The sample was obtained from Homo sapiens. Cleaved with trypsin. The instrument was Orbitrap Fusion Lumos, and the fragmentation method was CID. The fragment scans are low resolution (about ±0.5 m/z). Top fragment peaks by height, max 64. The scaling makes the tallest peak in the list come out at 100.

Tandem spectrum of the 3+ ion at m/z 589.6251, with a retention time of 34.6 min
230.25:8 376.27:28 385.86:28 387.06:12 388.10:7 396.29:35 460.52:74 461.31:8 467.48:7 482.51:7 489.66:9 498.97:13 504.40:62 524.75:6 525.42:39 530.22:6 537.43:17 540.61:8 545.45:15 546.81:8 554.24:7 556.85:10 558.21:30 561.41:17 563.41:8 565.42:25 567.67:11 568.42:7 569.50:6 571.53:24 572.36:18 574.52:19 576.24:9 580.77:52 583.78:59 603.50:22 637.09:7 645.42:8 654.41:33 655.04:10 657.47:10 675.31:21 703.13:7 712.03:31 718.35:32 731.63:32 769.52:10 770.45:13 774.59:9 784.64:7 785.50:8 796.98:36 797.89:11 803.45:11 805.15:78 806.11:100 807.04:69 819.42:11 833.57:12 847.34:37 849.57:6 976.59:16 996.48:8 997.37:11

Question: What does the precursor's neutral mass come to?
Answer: In daltons, 1765.853, from (m/z − 1.00728) × 3.

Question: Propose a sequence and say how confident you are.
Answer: [TMT6plex]-DDEEEEQK[TMT6plex]MR - 99%

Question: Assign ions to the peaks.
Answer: 460.52 y(5)^2+ or b(2), 583.78 precursor-18^3+, 525.42 y(6)^2+, 847.34 b(5), 796.98 b(9)^2+, 396.29 y(4)^2+, 654.41 y(8)^2+, 731.63 b(8)^2+, 718.35 b(4), 712.03 y(9)^2+, 561.41 a(3), 976.59 b(6), 645.42 y(3)-18 or y(8)-18^2+